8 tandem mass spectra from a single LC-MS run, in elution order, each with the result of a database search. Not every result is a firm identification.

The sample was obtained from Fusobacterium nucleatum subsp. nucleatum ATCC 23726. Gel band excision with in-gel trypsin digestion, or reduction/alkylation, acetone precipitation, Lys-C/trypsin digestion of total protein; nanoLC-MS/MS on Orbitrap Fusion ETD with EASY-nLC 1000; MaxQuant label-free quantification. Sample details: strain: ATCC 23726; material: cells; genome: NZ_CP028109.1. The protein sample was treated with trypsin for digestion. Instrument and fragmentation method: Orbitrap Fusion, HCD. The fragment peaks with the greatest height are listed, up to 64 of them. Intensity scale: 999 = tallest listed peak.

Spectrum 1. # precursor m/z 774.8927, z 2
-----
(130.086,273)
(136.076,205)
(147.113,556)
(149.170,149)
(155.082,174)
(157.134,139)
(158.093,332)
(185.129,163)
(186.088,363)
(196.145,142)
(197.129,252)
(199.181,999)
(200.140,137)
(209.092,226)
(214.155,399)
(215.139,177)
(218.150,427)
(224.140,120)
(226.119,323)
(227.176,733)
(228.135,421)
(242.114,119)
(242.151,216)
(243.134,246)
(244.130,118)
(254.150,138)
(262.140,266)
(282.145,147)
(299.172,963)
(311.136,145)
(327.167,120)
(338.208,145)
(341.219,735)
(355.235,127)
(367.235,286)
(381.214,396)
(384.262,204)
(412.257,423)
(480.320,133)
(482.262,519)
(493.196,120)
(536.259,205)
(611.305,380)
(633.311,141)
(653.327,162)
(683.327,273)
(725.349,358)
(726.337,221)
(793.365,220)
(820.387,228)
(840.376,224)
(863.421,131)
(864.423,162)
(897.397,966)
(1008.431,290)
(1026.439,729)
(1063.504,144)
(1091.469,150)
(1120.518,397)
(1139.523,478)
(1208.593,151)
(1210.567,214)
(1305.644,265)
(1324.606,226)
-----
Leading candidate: DKPGSSIMVEEIDK at M+1 (leaning)
Fragment matches: 147.11 is y1 | 262.14 is y2 | 633.31 is y5 | 863.42 is y7 | 244.13 is b2 | 130.09 is y1-NH3 | 226.12 is b2-H2O | 864.42 is y7 13C

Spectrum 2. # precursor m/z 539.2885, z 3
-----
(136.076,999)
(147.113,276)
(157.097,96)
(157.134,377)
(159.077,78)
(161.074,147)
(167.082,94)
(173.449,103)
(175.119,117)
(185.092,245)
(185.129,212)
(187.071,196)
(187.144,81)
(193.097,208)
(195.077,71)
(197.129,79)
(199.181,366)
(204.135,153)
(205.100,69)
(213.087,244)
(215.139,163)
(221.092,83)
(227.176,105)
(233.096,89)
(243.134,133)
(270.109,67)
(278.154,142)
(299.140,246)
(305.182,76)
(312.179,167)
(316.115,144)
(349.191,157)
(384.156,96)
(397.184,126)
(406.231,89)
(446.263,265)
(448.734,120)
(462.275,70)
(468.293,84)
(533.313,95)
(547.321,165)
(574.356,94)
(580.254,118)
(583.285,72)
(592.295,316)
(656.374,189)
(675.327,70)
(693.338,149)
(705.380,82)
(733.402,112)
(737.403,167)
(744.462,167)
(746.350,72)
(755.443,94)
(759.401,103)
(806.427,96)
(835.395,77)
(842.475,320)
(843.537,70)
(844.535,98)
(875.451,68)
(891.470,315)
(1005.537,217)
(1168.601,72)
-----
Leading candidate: ILGYYYSVSTHAIK at M+1 (confident)
Fragment matches: 147.11 is y1 | 468.29 is y4 | 656.37 is y6 | 755.44 is y7 | 842.48 is y8 | 1005.54 is y9 | 1168.60 is y10 | 227.18 is b2 | 199.18 is a2 | 384.16 is int. GYY | 397.18 is int. STHA | 136.08 is imm(Y)

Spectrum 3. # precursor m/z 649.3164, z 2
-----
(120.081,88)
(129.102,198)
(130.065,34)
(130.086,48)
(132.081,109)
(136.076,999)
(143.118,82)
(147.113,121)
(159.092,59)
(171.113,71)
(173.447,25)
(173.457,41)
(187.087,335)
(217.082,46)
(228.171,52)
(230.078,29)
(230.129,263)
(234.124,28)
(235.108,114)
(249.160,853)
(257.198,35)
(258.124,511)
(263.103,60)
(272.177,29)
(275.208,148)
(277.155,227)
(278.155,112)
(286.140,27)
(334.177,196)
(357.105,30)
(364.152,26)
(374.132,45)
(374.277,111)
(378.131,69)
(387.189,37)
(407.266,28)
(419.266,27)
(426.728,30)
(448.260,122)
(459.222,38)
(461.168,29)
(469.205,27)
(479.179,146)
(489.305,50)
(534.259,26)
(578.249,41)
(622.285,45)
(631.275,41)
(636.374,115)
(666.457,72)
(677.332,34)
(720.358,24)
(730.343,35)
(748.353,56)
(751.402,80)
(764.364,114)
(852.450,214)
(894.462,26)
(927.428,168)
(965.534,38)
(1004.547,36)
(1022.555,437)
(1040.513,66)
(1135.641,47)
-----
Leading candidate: AWIYSNN[Deamidated]GIMK (fairly confident); alternatively AWIYSN[Deamidated]NGIMK (doubtful)
Too few site-determining ions to place the modification firmly.
Fragment matches (best match): 147.11 is y1 | 278.16 is y2 | 448.26 is y4 | 677.33 is y6 | 764.36 is y7 | 927.43 is y8 | 1040.51 is y9 | 258.12 is b2 | 129.10 is y1-H2O | 130.09 is y1-NH3 | 230.13 is a2 | 286.14 is int. N[Deamidated]GI | 374.13 is int. SNN[Deamidated]G | 136.08 is imm(Y) | 159.09 is imm(W)

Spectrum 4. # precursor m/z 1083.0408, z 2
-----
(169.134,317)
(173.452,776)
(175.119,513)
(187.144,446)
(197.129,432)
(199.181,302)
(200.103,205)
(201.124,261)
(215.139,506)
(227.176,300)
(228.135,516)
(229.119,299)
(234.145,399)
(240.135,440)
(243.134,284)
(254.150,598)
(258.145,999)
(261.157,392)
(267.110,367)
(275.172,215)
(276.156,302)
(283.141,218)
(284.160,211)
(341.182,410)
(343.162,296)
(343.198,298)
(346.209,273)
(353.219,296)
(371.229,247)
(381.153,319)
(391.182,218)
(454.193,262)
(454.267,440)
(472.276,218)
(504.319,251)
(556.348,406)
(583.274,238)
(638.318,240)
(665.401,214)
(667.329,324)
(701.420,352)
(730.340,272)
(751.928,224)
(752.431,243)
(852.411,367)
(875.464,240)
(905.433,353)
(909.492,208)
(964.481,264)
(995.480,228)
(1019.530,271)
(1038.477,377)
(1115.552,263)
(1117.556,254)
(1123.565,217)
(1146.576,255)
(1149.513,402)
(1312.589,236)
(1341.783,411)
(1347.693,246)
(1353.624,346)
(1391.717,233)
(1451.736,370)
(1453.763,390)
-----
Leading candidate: ITGVTLQVDAQGEGQYLDEK at M+1 (fairly confident)
Fragment matches: 276.16 is y2 | 391.18 is y3 | 667.33 is y5 | 852.41 is y7 | 1038.48 is y9 | 215.14 is b2 | 371.23 is b4 | 472.28 is b5 | 258.15 is y2-H2O | 1149.51 is y10-NH3 | 197.13 is b2-H2O | 254.15 is b3-H2O | 353.22 is b4-H2O | 454.27 is b5-H2O | 187.14 is a2 | 343.16 is int. QVD | 343.20 is int. TLQ

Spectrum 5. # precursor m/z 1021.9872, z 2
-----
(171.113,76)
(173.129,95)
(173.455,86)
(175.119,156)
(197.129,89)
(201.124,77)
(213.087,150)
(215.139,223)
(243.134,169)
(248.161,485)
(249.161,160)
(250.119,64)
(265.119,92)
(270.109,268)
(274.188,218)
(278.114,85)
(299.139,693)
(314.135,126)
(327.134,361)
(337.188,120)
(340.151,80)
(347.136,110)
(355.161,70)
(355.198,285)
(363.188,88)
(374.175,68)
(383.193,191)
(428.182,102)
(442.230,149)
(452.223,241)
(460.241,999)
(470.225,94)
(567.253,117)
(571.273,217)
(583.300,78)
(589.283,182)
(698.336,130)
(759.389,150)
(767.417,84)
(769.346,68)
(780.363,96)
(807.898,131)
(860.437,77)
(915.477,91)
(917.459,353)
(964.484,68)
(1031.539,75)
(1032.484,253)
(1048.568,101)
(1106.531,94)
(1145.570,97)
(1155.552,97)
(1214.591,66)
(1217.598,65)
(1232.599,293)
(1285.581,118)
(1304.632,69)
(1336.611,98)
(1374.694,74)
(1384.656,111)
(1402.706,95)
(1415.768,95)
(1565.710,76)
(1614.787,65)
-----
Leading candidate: YYTPN[Deamidated]GISIDGTGIEPDTK at M+1 (fairly confident)
Fragment matches: 248.16 is y2 | 363.19 is y3 | 460.24 is y4 | 589.28 is y5 | 759.39 is y7 | 860.44 is y8 | 917.46 is y9 | 1032.48 is y10 | 1145.57 is y11 | 1232.60 is y12 | 1402.71 is y14 | 1614.79 is y16 | 807.90 is y16^2 | 327.13 is b2 | 428.18 is b3 | 442.23 is y4-H2O | 571.27 is y5-H2O | 1214.59 is y12-H2O | 1565.71 is b15-NH3 | 299.14 is a2 | 171.11 is int. GI | 173.13 is int. IS-CO | 201.12 is int. IS | 213.09 is int. PN[Deamidated] | 215.14 is int. IE-CO | 243.13 is int. IE | 265.12 is int. YT | 270.11 is int. PN[Deamidated]G | 314.14 is int. TPN[Deamidated] | 383.19 is int. PN[Deamidated]GI | 470.23 is int. PN[Deamidated]GIS

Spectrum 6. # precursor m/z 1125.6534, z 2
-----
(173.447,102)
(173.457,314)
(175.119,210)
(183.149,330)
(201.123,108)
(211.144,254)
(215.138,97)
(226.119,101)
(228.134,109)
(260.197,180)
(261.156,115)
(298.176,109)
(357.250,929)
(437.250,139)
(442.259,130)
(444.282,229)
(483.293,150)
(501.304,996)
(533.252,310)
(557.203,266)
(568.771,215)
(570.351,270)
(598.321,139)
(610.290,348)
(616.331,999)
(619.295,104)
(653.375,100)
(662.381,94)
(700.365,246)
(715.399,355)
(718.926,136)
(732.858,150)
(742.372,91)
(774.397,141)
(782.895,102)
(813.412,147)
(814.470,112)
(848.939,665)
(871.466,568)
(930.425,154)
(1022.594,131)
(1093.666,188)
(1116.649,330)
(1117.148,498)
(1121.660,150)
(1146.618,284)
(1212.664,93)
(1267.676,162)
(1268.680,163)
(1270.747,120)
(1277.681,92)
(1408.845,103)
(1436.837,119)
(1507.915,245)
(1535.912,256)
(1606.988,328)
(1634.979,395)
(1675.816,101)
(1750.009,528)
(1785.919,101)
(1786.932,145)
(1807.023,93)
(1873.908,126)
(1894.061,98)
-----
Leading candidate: RVWKPNLQVTTLVVN[Deamidated]GSPIK (confident)
Fragment matches: 260.20 is y2 | 357.25 is y3 | 444.28 is y4 | 501.30 is y5 | 616.33 is y6 | 715.40 is y7 | 814.47 is y8 | 442.26 is b3 | 570.35 is b4 | 1022.59 is b8 | 1121.66 is b9 | 662.38 is b11^2 | 1436.84 is b12 | 718.93 is b12^2 | 1535.91 is b13 | 1634.98 is b14 | 1750.01 is b15 | 1807.02 is b16 | 1894.06 is b17 | 483.29 is y5-H2O | 598.32 is y6-H2O | 653.38 is b11-H2O^2 | 1093.67 is a9 | 1408.85 is a12 | 1507.92 is a13 | 1606.99 is a14 | 1116.65 is parent-H2O^2 | 1117.15 is parent-NH3^2 | 183.15 is int. PI-CO | 201.12 is int. VT | 211.14 is int. PI | 215.14 is int. TL | 228.13 is int. NL | 298.18 is int. SPI

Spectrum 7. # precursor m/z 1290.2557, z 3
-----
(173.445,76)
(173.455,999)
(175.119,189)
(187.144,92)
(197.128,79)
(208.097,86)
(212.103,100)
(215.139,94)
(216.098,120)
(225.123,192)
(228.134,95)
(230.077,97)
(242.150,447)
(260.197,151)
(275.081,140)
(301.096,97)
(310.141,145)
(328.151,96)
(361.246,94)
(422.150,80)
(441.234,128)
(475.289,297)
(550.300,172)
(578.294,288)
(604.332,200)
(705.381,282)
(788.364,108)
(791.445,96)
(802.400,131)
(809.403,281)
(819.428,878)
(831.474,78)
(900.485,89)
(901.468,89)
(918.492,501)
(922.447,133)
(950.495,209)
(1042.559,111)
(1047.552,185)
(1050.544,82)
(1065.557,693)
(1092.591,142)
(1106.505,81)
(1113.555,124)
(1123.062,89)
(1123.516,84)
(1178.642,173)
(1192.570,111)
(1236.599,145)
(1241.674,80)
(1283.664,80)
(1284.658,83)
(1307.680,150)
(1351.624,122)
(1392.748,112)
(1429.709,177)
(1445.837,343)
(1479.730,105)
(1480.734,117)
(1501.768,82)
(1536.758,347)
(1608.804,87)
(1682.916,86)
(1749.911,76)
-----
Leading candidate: LQPTELHPEM[Oxidation]ATLDC[Carbamidomethyl]GTC[Carbamidomethyl]NFGGDEIFVNTENTIK at M+1 (leaning); alternatively LQPTELHPEM[Oxidation]ATLDC[Carbamidomethyl]GTC[Carbamidomethyl]N[Deamidated]FGGDEIFVNTENTIK (doubtful)
Either deamidation, or the instrument picked a heavier isotope.
Fragment matches (best match): 260.20 is y2 | 361.25 is y3 | 475.29 is y4 | 604.33 is y5 | 705.38 is y6 | 918.49 is y8 | 1065.56 is y9 | 1178.64 is y10 | 1307.68 is y11 | 1479.73 is y13 | 1536.76 is y14 | 242.15 is b2 | 1192.57 is b10 | 900.49 is y8-H2O | 901.47 is y8-NH3 | 1047.55 is y9-H2O | 225.12 is b2-NH3 | 187.14 is int. TL-CO | 197.13 is int. TL-H2O | 215.14 is int. TL | 216.10 is int. NT | 230.08 is int. GGD | 275.08 is int. C[Carbamidomethyl]N | 310.14 is int. PTE-H2O | 328.15 is int. PTE | 422.15 is int. C[Carbamidomethyl]NF | 441.23 is int. PTEL | 578.29 is int. PTELH | 1480.73 is y13 13C

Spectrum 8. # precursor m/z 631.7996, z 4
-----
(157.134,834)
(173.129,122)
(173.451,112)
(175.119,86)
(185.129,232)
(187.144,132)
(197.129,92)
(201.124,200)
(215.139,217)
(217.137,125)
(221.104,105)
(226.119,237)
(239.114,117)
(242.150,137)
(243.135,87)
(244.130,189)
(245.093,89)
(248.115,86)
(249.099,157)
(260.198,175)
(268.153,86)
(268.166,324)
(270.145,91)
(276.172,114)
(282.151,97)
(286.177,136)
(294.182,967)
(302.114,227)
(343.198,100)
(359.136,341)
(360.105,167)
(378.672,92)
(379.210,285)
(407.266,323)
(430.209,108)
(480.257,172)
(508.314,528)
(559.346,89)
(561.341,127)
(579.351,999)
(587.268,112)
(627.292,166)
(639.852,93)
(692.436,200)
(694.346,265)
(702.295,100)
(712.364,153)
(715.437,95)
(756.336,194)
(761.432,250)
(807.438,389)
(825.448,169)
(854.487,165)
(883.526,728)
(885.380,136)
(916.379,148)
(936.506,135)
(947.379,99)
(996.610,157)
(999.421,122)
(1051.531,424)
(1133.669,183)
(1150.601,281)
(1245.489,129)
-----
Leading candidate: IQHTM[Oxidation]EENMDKVDEDIATLFK at M+1 (confident)
Fragment matches: 294.18 is y2 | 407.27 is y3 | 508.31 is y4 | 579.35 is y5 | 692.44 is y6 | 936.51 is y8 | 1051.53 is y9 | 1150.60 is y10 | 639.85 is y11^2 | 242.15 is b2 | 379.21 is b3 | 480.26 is b4 | 627.29 is b5 | 756.34 is b6 | 378.67 is b6^2 | 885.38 is b7 | 999.42 is b8 | 1245.49 is b10 | 916.38 is b15^2 | 276.17 is y2-H2O | 561.34 is y5-H2O | 157.13 is int. IA-CO | 185.13 is int. IA | 187.14 is int. TL-CO | 197.13 is int. TL-H2O | 215.14 is int. TL | 221.10 is int. HT-H2O | 239.11 is int. HT | 244.13 is int. DK | 268.17 is int. IAT-H2O | 286.18 is int. IAT | 343.20 is int. DKV | 360.11 is int. DED